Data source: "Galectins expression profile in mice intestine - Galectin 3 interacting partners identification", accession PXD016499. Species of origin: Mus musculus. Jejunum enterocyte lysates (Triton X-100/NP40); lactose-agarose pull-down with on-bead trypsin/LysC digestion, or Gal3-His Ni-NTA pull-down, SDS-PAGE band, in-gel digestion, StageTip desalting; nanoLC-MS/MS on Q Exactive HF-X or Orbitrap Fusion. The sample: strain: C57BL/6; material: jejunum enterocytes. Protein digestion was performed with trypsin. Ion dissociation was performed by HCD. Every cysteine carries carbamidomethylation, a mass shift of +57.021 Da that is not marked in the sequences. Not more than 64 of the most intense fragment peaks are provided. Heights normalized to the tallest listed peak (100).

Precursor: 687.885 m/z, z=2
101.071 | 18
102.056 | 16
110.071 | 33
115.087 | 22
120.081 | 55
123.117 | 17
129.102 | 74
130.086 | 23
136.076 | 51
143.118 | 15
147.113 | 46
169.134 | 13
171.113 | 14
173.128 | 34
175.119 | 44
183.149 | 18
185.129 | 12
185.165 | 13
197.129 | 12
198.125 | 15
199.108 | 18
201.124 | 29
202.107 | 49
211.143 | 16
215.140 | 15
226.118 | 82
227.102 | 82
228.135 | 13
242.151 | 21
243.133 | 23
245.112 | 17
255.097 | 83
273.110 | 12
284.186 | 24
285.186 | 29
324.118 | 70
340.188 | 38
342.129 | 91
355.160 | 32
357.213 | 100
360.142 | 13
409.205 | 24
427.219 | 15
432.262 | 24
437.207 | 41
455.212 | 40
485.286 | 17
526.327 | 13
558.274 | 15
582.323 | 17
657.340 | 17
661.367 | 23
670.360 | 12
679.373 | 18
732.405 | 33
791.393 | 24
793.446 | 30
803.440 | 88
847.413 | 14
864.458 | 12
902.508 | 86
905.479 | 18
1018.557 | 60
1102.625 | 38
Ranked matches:
* KVPEQPPELPQL, likely, 65%
Precursor neutral mass: 1373.755 Da
Assignments: 101.07 [Q immonium], 102.06 [E immonium], 211.14 [b2-NH3+], 242.15 [y2-H2O+], 243.13 [y2-NH3+], 340.19 [b6++], 357.21 [y3+], 582.32 [b5+], 661.37 [b6-H2O+], 679.37 [b6+], 793.45 [y7+], 905.48 [b8+], 1018.56 [b9+]